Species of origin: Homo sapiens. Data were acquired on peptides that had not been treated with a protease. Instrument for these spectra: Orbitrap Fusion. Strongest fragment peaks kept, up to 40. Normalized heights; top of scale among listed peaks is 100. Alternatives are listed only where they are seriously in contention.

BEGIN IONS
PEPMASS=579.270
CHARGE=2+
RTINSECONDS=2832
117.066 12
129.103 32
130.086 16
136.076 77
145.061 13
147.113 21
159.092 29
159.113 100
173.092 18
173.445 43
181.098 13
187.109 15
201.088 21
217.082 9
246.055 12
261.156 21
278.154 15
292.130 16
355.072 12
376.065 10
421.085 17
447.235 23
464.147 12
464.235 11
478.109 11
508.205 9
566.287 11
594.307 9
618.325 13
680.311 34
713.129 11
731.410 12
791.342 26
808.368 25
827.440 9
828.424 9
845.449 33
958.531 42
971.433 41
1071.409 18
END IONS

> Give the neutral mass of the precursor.
1156.525 Da, i.e. (m/z − 1.00728) × 2.

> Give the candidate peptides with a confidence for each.
SVYQDTWMK [0.99]

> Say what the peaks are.
159.113 a2 | 136.076 immonium Y | 971.433 y7 | 680.311 y5 | 129.103 y1-18 | 159.092 immonium W | 791.342 y6-17 | 808.368 y6 | 147.113 y1 | 130.086 y1-17 | 292.130 internal YQ | 187.109 b2 | 278.154 y2 | 464.235 y3 | 508.205 internal YQDT | 217.082 internal DT
Likely co-fragmented peptide: AELNLRSNEL/2 at m/z 579.81, with 201.088 b2 | 618.325 y5 | 731.410 y6 | 845.449 y7 | 958.531 y8